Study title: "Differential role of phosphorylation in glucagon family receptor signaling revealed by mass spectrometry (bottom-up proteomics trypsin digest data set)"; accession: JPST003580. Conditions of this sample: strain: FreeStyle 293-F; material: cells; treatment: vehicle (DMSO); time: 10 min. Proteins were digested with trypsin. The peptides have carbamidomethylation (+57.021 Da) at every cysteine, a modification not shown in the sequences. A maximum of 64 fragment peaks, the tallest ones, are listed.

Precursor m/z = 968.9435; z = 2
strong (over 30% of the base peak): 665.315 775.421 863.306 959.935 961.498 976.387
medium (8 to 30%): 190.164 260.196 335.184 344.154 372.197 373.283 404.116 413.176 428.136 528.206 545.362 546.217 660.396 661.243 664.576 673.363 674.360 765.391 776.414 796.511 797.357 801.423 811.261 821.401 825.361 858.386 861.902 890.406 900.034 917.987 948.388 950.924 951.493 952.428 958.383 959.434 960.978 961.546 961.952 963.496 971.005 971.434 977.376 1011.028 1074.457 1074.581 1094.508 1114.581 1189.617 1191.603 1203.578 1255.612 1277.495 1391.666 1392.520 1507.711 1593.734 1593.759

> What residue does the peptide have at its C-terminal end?
Lysine, written K.

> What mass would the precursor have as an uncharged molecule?
1935.872 Da, i.e. (m/z − 1.00728) × 2.

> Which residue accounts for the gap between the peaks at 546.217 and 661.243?
The separation is 115.026, consistent with aspartate (D) at residue mass 115.027.

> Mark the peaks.
260.196 is y(2) | 344.154 is b(4) | 373.283 is y(3) | 413.176 is b(5)-H2O | 528.206 is b(6)-H2O | 545.362 is y(5) | 546.217 is b(6) | 660.396 is y(6) | 661.243 is b(7) | 775.421 is y(7) | 797.357 is y(14)^2 | 863.306 is b(9) | 948.388 is a(10) | 958.383 is b(10)-H2O | 959.935 is precursor-H2O^2 | 961.498 is y(8) | 976.387 is b(10) | 1074.581 is y(9) | 1189.617 is y(10) | 1277.495 is b(12) | 1391.666 is y(12) | 1392.520 is b(13) | 1593.734 is y(14)

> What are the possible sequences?
GTGQSDDSDIWDDTALIK
ID confidence: almost certain

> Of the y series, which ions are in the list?
y2, y3, y5, y6, y7, y8, y9, y10, y12 and y14.